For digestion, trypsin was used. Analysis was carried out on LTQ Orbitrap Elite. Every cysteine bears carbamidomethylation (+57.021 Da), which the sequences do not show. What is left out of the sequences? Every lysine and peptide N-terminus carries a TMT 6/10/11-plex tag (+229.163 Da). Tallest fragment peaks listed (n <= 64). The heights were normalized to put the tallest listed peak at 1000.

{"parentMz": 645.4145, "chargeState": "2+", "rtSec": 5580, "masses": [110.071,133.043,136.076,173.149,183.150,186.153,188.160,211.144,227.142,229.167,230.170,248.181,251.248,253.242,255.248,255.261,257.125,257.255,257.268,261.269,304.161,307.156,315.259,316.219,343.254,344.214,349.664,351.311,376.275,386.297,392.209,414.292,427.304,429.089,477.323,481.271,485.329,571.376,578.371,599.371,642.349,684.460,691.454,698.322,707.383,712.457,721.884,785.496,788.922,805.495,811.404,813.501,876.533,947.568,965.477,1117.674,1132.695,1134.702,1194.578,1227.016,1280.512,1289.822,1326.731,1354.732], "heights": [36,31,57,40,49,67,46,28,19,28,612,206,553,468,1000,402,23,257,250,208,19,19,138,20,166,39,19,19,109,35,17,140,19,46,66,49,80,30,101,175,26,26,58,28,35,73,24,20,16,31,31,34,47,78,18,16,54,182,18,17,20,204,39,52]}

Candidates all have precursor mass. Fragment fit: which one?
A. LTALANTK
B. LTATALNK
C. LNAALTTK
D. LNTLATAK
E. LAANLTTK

LAANLTTK, candidate E.

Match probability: 0.99
Interpreted peaks: 230.170: cleaved tag; 315.259: a1; 343.254: b1; 376.275: y1; 386.297: a2; 414.292: b2; 477.323: y2; 485.329: b3; 571.376: a4; 578.371: y3; 599.371: b4; 684.460: a5; 691.454: y4; 712.457: b5; 805.495: y5; 813.501: b6; 876.533: y6; 947.568: y7; 1289.822: parent